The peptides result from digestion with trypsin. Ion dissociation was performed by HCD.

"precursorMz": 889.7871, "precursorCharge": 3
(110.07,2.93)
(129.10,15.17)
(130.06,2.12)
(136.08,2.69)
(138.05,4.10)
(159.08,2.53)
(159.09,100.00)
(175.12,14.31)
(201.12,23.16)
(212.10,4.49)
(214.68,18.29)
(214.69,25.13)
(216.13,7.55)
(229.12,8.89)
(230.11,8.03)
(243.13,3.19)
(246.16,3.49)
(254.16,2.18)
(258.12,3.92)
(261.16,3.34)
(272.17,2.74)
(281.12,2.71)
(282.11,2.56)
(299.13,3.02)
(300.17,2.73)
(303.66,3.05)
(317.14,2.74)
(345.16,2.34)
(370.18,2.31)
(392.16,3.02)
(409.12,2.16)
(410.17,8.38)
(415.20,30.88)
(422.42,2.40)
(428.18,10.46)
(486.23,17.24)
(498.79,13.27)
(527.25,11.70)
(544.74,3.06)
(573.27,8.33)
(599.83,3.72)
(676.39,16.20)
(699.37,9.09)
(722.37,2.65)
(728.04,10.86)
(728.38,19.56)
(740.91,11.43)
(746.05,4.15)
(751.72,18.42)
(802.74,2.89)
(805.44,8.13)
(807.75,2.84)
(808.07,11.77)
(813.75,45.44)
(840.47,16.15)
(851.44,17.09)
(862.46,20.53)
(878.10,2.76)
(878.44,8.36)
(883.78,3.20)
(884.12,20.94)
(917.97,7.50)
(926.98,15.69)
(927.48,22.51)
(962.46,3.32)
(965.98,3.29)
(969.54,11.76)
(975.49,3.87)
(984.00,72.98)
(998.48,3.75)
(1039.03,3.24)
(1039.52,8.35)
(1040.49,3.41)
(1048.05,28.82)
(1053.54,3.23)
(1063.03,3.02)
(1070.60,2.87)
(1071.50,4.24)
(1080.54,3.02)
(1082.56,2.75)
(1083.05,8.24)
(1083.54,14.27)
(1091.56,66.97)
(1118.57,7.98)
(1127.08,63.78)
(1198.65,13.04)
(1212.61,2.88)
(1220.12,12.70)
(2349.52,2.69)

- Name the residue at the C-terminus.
  The residue is arginine (R).

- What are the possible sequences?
  - DLWASKNENEEILERPAQLANAR (very high, 99%)

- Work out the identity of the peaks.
  y1 175.12
y2 246.16
y8 840.47
y9 2+ 498.79
y12 2+ 676.39
y13 2+ 740.91
y14 2+ 805.44
y15 2+ 862.46
y16 2+ 926.98
y17 2+ 984.00
y18 2+ 1048.05
y19 2+ 1091.56
y20 2+ 1127.08
y20 3+ 751.72
y21 2+ 1220.12
y21 3+ 813.75
y22 3+ 851.44
b2 229.12
b3 415.20
b4 486.23
b5 573.27
y16-H2O 2+ 917.97
y17-NH3 2+ 975.49
y19-H2O 2+ 1082.56
y19-NH3 2+ 1083.05
y20-NH3 2+ 1118.57
a2 201.12
p-H2O 3+ 883.78
p-NH3 3+ 884.12
int AS 159.08
int SK 216.13
int EI 243.13
int RP 254.16
int WA 258.12
int LW-CO 272.17
int LW 300.17
int WAS 345.16
immonium W 159.09
y16 2+ isotope 927.48
y19-NH3 2+ isotope 1083.54